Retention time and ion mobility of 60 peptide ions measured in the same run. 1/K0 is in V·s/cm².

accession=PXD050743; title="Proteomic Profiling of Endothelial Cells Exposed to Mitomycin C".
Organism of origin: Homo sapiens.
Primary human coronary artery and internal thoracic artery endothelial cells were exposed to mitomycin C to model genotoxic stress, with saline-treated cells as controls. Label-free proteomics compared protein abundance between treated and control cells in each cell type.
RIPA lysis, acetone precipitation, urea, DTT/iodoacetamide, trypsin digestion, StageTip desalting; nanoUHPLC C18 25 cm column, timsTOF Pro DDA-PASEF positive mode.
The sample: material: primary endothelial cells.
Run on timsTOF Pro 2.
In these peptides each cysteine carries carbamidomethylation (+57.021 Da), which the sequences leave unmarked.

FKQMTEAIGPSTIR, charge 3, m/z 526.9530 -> 1/K0 0.855, RT 24.6 min
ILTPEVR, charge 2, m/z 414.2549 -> 1/K0 0.778, RT 18.5 min
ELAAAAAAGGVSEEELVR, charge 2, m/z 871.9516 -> 1/K0 1.083, RT 33.1 min
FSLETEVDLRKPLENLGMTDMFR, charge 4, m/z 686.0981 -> 1/K0 0.890, RT 58.3 min
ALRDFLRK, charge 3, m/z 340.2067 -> 1/K0 0.672, RT 17.7 min
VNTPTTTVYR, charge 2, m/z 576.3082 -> 1/K0 0.872, RT 14.0 min
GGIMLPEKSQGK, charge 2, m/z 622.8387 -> 1/K0 0.946, RT 14.9 min
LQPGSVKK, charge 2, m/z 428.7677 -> 1/K0 0.783, RT 6.3 min
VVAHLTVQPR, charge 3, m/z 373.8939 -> 1/K0 0.708, RT 14.6 min
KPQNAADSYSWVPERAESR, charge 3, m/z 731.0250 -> 1/K0 0.976, RT 19.8 min
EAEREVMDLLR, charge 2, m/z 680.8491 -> 1/K0 0.983, RT 33.8 min
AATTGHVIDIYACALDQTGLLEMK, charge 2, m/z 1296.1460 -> 1/K0 1.325, RT 56.5 min
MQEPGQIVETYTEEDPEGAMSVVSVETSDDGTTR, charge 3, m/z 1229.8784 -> 1/K0 1.112, RT 51.2 min
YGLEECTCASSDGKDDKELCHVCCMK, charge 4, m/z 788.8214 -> 1/K0 0.994, RT 19.2 min
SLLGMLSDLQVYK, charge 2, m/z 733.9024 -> 1/K0 1.017, RT 60.7 min
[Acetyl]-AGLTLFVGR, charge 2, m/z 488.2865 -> 1/K0 0.843, RT 56.2 min
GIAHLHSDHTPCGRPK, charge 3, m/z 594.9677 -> 1/K0 0.831, RT 6.8 min
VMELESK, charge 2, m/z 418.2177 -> 1/K0 0.783, RT 12.1 min
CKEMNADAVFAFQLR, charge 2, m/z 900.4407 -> 1/K0 1.102, RT 44.7 min
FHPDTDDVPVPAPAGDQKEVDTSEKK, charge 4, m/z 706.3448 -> 1/K0 0.953, RT 21.5 min
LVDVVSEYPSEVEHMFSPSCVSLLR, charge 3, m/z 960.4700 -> 1/K0 1.038, RT 59.6 min
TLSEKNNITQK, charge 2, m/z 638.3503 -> 1/K0 0.930, RT 7.6 min
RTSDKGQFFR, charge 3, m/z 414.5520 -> 1/K0 0.764, RT 9.6 min
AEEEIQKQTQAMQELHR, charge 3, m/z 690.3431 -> 1/K0 0.936, RT 17.6 min
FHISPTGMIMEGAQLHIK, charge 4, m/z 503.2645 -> 1/K0 0.824, RT 46.0 min
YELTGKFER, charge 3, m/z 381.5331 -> 1/K0 0.745, RT 16.9 min
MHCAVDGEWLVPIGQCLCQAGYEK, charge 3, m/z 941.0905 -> 1/K0 1.010, RT 52.3 min
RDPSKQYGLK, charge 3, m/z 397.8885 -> 1/K0 0.734, RT 7.5 min
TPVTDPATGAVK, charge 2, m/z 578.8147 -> 1/K0 0.927, RT 13.5 min
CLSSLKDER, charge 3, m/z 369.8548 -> 1/K0 0.751, RT 9.2 min
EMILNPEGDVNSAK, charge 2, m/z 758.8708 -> 1/K0 1.004, RT 26.9 min
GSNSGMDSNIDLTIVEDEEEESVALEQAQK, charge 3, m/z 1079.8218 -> 1/K0 1.149, RT 52.9 min
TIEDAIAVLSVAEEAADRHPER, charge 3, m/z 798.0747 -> 1/K0 1.022, RT 54.1 min
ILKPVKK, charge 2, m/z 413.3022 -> 1/K0 0.768, RT 6.1 min
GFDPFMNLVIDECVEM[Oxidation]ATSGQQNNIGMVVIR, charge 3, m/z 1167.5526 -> 1/K0 1.117, RT 62.0 min
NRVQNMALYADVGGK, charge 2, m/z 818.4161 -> 1/K0 1.032, RT 23.1 min
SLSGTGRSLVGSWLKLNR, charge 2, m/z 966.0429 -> 1/K0 1.159, RT 63.1 min
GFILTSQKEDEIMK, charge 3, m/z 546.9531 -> 1/K0 0.833, RT 31.4 min
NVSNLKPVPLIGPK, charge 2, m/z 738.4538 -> 1/K0 1.011, RT 31.4 min
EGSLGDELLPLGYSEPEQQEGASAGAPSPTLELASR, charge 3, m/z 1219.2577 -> 1/K0 1.170, RT 55.7 min
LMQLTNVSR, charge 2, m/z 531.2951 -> 1/K0 0.855, RT 22.2 min
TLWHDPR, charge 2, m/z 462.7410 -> 1/K0 0.804, RT 14.2 min
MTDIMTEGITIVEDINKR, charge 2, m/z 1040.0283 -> 1/K0 1.294, RT 59.7 min
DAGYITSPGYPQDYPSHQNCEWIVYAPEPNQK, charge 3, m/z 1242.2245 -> 1/K0 1.128, RT 44.7 min
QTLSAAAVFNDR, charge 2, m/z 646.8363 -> 1/K0 0.945, RT 30.6 min
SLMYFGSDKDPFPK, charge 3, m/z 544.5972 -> 1/K0 0.742, RT 40.1 min
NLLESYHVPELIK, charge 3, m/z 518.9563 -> 1/K0 0.863, RT 46.3 min
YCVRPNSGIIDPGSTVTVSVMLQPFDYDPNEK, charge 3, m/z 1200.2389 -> 1/K0 1.091, RT 57.9 min
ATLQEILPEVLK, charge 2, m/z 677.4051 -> 1/K0 0.981, RT 55.9 min
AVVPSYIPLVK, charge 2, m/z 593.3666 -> 1/K0 0.927, RT 45.6 min
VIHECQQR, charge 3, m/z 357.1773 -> 1/K0 0.700, RT 5.4 min
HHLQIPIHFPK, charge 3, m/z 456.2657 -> 1/K0 0.771, RT 29.5 min
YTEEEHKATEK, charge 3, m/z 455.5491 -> 1/K0 0.726, RT 5.2 min
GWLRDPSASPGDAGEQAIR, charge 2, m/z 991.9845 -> 1/K0 1.121, RT 25.4 min
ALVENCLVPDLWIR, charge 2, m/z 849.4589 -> 1/K0 1.064, RT 58.7 min
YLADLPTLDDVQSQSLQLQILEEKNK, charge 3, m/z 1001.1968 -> 1/K0 1.133, RT 61.4 min
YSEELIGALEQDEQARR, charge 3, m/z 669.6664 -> 1/K0 0.890, RT 34.6 min
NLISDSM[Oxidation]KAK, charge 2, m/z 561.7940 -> 1/K0 0.871, RT 17.0 min
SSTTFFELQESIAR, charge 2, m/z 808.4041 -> 1/K0 1.039, RT 46.4 min
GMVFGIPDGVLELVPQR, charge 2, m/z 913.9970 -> 1/K0 1.123, RT 61.6 min